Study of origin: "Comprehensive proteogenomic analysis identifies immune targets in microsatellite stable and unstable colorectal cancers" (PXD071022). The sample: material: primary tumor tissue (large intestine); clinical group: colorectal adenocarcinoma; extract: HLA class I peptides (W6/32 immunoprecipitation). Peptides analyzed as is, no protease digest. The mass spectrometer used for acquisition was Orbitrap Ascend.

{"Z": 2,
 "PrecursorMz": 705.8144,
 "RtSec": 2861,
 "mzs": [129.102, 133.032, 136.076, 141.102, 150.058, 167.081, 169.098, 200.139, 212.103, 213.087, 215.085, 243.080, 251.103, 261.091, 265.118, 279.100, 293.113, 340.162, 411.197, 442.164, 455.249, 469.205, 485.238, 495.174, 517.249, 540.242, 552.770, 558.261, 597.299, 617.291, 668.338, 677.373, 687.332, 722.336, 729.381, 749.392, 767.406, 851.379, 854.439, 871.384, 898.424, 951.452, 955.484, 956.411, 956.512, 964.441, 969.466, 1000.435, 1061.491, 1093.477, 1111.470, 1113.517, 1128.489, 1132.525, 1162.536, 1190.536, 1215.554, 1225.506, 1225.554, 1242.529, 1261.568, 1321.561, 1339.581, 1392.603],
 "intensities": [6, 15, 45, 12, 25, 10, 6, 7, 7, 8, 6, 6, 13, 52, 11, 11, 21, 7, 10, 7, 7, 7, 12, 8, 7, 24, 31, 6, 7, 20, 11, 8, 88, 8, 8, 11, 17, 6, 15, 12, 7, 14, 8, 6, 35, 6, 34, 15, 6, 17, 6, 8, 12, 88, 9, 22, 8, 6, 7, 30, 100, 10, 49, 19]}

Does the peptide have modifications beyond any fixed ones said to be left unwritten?
Nope.

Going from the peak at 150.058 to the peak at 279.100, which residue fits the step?
A residue mass of 129.043, that of glutamate (E), matches the observed gap of 129.042.

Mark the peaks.
mz,ion
136.08,imm Y
141.10,a(2)
150.06,y(1)
169.10,b(2)
212.10,internal-PN
261.09,y(2)-18
265.12,internal-YE-28
279.10,y(2)
293.11,internal-YE
340.16,internal-PNQ
411.20,b(4)
442.16,y(3)
469.21,internal-PNQE
485.24,b(9)^2
495.17,internal-SDYE
540.24,b(5)
558.26,b(10)-17^2
597.30,internal-PNQEK
668.34,b(6)
749.39,b(7)-18
767.41,b(7)
854.44,b(8)
871.38,y(7)
951.45,b(9)-18
969.47,b(9)
1000.44,y(8)
1111.47,y(9)-17
1128.49,y(9)
1132.53,b(10)
1225.51,y(10)-17
1242.53,y(10)
1261.57,b(11)
1321.56,y(11)-18
1339.58,y(11)

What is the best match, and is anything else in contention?
APNQEKVSDYEM (prob. 0.99)

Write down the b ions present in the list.
b2, b4, b5, b6, b7, b8, b9, b10 and b11.

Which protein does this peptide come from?
Proliferating cell nuclear antigen (PCNA, P12004), residues 105 to 116.